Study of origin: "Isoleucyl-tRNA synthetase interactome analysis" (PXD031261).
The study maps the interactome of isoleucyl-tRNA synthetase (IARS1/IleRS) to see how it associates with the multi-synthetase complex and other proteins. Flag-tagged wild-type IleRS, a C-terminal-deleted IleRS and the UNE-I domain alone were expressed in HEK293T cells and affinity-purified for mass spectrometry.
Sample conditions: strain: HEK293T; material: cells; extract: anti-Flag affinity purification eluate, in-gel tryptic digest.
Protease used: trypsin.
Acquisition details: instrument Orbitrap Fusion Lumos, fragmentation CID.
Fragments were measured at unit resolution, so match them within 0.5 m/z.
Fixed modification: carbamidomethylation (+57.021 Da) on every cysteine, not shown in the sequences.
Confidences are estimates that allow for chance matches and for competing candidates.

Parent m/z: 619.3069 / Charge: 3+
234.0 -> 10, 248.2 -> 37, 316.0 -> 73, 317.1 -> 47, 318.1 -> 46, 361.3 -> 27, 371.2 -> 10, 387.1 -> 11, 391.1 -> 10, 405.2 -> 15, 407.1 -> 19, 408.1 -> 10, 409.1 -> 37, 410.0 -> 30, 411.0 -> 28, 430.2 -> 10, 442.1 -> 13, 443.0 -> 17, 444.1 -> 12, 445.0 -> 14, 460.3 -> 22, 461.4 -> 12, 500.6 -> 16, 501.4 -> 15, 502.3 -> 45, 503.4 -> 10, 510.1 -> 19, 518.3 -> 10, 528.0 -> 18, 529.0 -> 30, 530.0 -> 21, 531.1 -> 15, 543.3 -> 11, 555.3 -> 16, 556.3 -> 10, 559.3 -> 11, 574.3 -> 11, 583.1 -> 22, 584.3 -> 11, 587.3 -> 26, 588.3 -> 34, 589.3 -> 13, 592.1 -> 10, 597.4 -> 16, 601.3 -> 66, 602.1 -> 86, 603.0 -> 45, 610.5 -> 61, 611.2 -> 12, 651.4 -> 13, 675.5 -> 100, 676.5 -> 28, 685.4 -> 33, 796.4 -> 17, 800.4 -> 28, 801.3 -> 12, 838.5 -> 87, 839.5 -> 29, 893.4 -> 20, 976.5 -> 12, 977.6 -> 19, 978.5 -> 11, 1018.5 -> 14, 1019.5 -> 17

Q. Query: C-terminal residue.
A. K = lysine.

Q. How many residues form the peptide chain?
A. It has 15 residues.

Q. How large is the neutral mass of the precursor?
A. Multiplying (m/z − 1.00728) by 3 gives a neutral mass of 1854.899 Da.

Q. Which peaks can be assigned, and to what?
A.
y2+: 248.2
y3+: 361.3
b3+: 387.1
y4+: 460.3
b8++: 510.1
y8++: 529.0
y5+: 588.3
y5+ M+1: 589.3
y6+: 675.5
y6+ M+1: 676.5
b6+: 685.4
b7+: 800.4
b7+ M+1: 801.3
y7+: 838.5
y7+ M+1: 839.5
b8+: 1018.5

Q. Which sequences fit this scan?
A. KEENLADW(diox)YSQVITK (fairly high)

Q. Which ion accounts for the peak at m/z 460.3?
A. At m/z 460.3: y4+, corresponding to the last 4 residues (VITK), charge 1+.

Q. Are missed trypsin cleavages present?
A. missed=1; after K1.

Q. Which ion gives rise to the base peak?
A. At m/z 675.5 the ion is y6+, which denotes the last 6 residues (SQVITK), charge 1+.